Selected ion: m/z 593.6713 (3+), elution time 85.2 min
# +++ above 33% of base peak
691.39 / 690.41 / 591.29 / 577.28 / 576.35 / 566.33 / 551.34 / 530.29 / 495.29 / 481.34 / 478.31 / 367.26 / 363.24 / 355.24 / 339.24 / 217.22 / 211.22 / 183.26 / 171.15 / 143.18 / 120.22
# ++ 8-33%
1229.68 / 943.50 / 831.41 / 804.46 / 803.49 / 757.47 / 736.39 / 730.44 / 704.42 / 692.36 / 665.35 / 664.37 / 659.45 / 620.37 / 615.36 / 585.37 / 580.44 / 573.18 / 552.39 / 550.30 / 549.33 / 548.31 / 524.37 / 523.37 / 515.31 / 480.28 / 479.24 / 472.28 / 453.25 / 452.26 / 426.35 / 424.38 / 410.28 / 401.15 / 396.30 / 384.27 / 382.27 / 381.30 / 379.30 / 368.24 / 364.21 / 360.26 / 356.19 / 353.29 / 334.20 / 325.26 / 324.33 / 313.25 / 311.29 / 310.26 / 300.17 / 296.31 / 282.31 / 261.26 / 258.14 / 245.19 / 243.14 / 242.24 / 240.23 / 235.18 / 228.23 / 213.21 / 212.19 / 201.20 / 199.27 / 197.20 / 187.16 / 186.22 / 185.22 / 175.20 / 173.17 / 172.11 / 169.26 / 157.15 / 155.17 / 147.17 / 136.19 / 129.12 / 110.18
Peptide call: AVAPLVPAADALVLDSTR
Match probability: 99%
Alternative assignments: none
Mods: none
Molecular formula: C79H135N21O25
Monoisotopic mass: 1777.9938 Da
Precursor mass error: -1.0 ppm
Intensity explained: 28%
Bonds covered: 13 of 17
Observed mass: 1777.992 Da
Identified fragments:
143.18  a2
157.15  y1-H2O
171.15  b2
175.20  y1
242.24  b3
296.31  y5++
339.24  b4
363.24  y3
452.26  b5
478.31  y4
479.24  y4 13C
495.29  y9++
523.37  a6
551.34  b6
566.33  y11++
591.29  y5
664.37  y13++
690.41  y6
803.49  y7

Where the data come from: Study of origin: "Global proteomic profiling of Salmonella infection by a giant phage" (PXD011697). The sample material stems from Salmonella phage SPN3US. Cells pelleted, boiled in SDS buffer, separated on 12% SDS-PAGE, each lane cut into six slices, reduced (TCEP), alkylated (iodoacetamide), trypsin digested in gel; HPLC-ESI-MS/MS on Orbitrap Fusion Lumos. The proteins had been digested by trypsin. Measured on Orbitrap Fusion Lumos. The fragment scans are low resolution (about ±0.5 m/z).